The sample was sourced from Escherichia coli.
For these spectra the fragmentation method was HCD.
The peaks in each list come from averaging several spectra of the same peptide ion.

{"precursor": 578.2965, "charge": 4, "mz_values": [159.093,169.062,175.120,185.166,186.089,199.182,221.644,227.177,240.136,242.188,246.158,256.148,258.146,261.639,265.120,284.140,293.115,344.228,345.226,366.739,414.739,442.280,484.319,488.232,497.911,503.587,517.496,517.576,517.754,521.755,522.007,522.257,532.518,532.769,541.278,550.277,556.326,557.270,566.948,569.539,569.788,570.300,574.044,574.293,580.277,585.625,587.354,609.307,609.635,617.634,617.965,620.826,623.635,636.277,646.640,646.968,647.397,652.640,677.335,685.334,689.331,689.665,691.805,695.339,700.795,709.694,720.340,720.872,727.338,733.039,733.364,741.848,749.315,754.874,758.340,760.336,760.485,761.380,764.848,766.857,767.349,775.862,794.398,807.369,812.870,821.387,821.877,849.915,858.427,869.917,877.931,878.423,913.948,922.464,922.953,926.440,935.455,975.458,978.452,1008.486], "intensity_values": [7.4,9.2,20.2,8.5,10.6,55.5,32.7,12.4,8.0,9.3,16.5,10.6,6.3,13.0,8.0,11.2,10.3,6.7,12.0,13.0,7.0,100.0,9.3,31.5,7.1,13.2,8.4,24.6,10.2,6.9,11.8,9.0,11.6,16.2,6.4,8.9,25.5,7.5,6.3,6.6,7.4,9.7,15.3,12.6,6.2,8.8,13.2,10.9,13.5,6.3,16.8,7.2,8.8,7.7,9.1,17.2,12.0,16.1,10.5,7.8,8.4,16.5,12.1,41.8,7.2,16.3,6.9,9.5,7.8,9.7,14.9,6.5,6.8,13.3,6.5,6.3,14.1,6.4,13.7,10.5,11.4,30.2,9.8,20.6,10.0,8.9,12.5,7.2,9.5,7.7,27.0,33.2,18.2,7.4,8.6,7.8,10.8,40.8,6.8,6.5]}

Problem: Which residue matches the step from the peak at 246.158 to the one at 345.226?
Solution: For a gap of 99.068, the match is valine (V), with residue mass 99.068.

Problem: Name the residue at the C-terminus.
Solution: Arginine [R].

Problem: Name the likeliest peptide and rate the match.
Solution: LLKEYLPASYHEGSKNPVAR with a potassium ion in place of a proton (+37.956 Da) (unlocalised)
P(correct): 0.99

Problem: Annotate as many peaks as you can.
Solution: y1+ at 175.120, a2+ at 199.182, y4++ at 221.644, b2+ at 227.177, internal-KE-H2O at 240.136, internal-LK at 242.188, y2+ at 246.158, internal-KE at 258.146, internal-EY-CO at 265.120, internal-EY at 293.115, y3+ at 345.226, y8++ at 414.739, y4+ at 442.280, b4+ at 484.319, y14+++ at 517.576, y18++++ at 521.755, y18++++ isotope at 522.007, y18++++ 2nd isotope at 522.257, y5+ at 556.326, parent-NH3++++ at 574.044, parent-NH3++++ isotope at 574.293, b15+++ at 585.625, y16+++ at 609.635, b16+++ at 623.635, y17+++ at 652.640, y12++ at 691.805, y18+++ at 695.339, y13++ at 727.338, y19+++ at 733.039, b12-NH3++ at 733.364, b12++ at 741.848, b13-H2O++ at 761.380, y14-H2O++ at 766.857, y14-NH3++ at 767.349, y14++ at 775.862, b15++ at 877.931, b15++ isotope at 878.423, y16++ at 913.948, b16-NH3++ at 926.440, y17++ at 978.452